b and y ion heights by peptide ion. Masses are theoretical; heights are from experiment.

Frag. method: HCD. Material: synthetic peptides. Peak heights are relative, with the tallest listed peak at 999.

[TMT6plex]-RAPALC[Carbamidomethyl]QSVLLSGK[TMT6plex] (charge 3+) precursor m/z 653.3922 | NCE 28
260.668=10 = y3²⁺
313.203=10 = b4²⁺
317.210=40 = y4²⁺
369.745=30 = b5²⁺
373.752=20 = y5²⁺
376.276=80 = y1
386.271=20 = b1
433.297=460 = y2
449.760=80 = b6²⁺
457.308=20 = b2
513.789=220 = b7²⁺
520.329=999 = y3
557.305=559 = b8²⁺
606.840=959 = b9²⁺
633.413=599 = y4
663.382=999 = b10²⁺
719.924=440 = b11²⁺
738.482=20 = b5
746.497=310 = y5
763.440=170 = b12²⁺
791.951=20 = b13²⁺
845.566=40 = y6
932.598=30 = y7
1026.572=10 = b7
1113.604=20 = b8
1212.672=30 = b9

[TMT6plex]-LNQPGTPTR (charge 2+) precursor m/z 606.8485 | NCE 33
175.119=415 = y1
343.254=348 = b1
373.219=135 = y3
457.297=225 = b2
531.289=22 = y5
585.356=999 = b3
628.341=494 = y6
739.430=135 = b5
756.400=112 = y7
840.478=517 = b6
870.443=460 = y8
1038.578=157 = b8

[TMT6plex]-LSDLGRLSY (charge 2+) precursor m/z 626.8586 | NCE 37
182.081=60 = y1
269.113=70 = y2
343.254=80 = b1
430.286=30 = b2
436.264=130 = b6²⁺
492.806=20 = b7²⁺
536.322=50 = b8²⁺
545.313=999 = b3
595.320=30 = y5
658.397=100 = b4
708.404=440 = y6
715.419=80 = b5
823.431=30 = y7
910.463=130 = y8

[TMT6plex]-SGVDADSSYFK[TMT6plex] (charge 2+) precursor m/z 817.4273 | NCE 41
317.202=330 = b1
374.224=500 = b2
376.276=519 = y1
473.292=270 = b3
523.344=400 = y2
588.319=999 = b4
659.356=130 = b5
686.407=160 = y3
773.440=100 = y4
774.383=599 = b6
860.472=240 = y5
861.415=160 = b7
948.447=150 = b8
975.498=50 = y6
1046.536=100 = y7
1111.510=50 = b9
1161.562=40 = y8
1258.579=20 = b10
1317.652=20 = y10

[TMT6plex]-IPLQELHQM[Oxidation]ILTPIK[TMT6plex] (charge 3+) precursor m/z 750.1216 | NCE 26
343.254=500 = b1
586.413=999 = y3
594.851=500 = b8²⁺
668.368=500 = b9²⁺
687.460=500 = y4
719.936=250 = y10²⁺
724.910=749 = b10²⁺
781.452=749 = b11²⁺
800.544=250 = y5
810.492=250 = b5
831.976=500 = b12²⁺
953.555=500 = y14²⁺
1060.635=250 = b7

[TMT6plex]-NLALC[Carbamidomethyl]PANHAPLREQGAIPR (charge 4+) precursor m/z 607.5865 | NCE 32
175.119=60 = y1
272.172=50 = y2
344.213=60 = b1
448.921=200 = y12³⁺
457.297=210 = b2
486.936=80 = y13³⁺
513.314=50 = y5
528.334=619 = b3
542.966=460 = y15³⁺
568.830=669 = y10²⁺
596.309=90 = y16³⁺
604.349=819 = y11²⁺
610.824=200 = b9²⁺
641.418=819 = b4
646.343=120 = b10²⁺
672.878=470 = y12²⁺
695.378=30 = y19³⁺
719.391=40 = b18³⁺
729.900=480 = y13²⁺
765.418=160 = y14²⁺
770.416=40 = y7
801.449=440 = b5
813.945=999 = y15²⁺
893.960=90 = y16²⁺
969.539=60 = b7
1083.582=90 = b8

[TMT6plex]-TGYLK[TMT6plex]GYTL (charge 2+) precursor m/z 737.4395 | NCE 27
233.150=30 = y2
331.218=230 = b1
388.239=80 = b2
511.326=480 = b5²⁺
539.837=110 = b6²⁺
551.303=140 = b3
621.368=849 = b7²⁺
664.387=90 = b4
671.892=999 = b8²⁺
810.492=130 = y5
923.576=60 = y6
1086.640=70 = y7
1143.661=170 = y8

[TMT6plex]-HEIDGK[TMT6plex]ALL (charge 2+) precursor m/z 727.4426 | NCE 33
367.229=440 = b1
496.272=420 = b2
569.835=320 = b6²⁺
605.353=559 = b7²⁺
609.356=200 = b3
661.895=919 = b8²⁺
673.481=40 = y4
724.383=989 = b4
730.502=999 = y5
781.404=20 = b5
845.529=250 = y6
958.613=280 = y7
1087.656=340 = y8

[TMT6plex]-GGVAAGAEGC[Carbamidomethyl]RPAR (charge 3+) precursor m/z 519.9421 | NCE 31
175.119=440 = y1
287.192=40 = b1
343.209=290 = y3
344.213=60 = b2
358.685=999 = y6²⁺
423.206=30 = y7²⁺
443.282=190 = b3
458.725=40 = y8²⁺
487.235=30 = y9²⁺
514.319=280 = b4
522.754=40 = y10²⁺
558.272=80 = y11²⁺
585.356=190 = b5
607.807=50 = y12²⁺
608.309=340 = b11²⁺
636.317=70 = y13²⁺
642.377=420 = b6
692.354=440 = b13²⁺
713.414=290 = b7
716.362=40 = y6
842.457=440 = b8

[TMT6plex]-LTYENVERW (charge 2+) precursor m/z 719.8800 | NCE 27
205.097=220 = y1
343.254=999 = b1
361.198=709 = y2
444.302=420 = b2
490.241=100 = y3
607.365=240 = b3
617.835=380 = b8²⁺
703.352=539 = y5
736.408=719 = b4
832.395=150 = y6
850.451=470 = b5
949.519=380 = b6
995.458=200 = y7
1078.562=480 = b7
1096.506=529 = y8